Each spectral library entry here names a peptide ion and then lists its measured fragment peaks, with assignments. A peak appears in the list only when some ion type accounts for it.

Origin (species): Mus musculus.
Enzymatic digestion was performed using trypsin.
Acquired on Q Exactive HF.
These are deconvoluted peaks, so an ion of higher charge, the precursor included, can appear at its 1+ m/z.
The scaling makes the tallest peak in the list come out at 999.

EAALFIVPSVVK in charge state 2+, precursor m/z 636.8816
147.113 87 y1
183.077 72 b2-H2O
201.087 204 b2
233.165 131 int. LF-CO
244.129 79 a3
254.114 114 b3-H2O
261.159 102 int. LF
272.124 551 b3
284.160 80 int. VPS
367.197 105 b4-H2O
383.229 164 int. VPSV
529.335 999 y5
628.403 427 y6
741.487 565 y7
888.554 682 y8
How sure: secure